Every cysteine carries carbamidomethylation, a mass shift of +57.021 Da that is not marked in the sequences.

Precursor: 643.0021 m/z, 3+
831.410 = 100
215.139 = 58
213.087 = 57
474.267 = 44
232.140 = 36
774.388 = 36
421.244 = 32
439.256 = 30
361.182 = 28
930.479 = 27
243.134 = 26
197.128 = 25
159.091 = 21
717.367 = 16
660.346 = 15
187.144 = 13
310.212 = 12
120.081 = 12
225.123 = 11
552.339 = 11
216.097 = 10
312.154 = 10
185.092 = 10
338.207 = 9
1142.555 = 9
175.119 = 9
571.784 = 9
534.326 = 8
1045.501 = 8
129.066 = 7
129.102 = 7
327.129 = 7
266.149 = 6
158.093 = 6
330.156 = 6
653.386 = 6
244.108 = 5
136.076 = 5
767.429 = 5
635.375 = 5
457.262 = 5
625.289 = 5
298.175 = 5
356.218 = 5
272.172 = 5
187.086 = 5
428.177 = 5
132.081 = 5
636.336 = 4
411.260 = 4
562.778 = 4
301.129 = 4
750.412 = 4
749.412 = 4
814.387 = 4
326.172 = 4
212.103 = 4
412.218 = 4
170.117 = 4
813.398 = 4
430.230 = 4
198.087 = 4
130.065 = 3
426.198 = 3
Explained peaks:
175.119: y1
232.140: y2
361.182: y3
474.267: y4
660.346: y5
717.367: y6
774.388: y7
831.410: y8
930.479: y9
1045.501: y10
1142.555: y11
571.784: y11 2+
243.134: b2
356.218: b3
457.262: b4
158.093: y1-NH3
813.398: y8-H2O
814.387: y8-NH3
562.778: y11-H2O 2+
225.123: b2-H2O
338.207: b3-H2O
439.256: b4-H2O
552.339: b5-H2O
653.386: b6-H2O
767.429: b7-H2O
215.139: a2
185.092: internal PD-CO
198.087: internal TN-H2O
212.103: internal NP
213.087: internal PD
216.097: internal TN
244.108: internal GW
301.129: internal GGW
312.154: internal PDV
327.129: internal NPD
426.198: internal NPDV
428.177: internal TNPD
430.230: internal TITN
159.091: W immonium
Rank 1: EIITITNPDVGGGWLEGR
ID confidence: 99%
Mods: none
Chemical formula: C85H135N23O28
Calculated monoisotopic mass: 1925.9847 Da
Error: -0.1 ppm
Share of listed intensity explained: 77%
Backbone bonds with an ion: 14 of 17
Protein match: Sorting nexin-9 (SNX9, Q9Y5X1)
Protein positions: 26-43
Measured neutral mass: 1925.984 Da
Order not fixed by the main ion series: E1-I2, I5-N7

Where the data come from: Sample source (organism): Homo sapiens. Fragmented by HCD.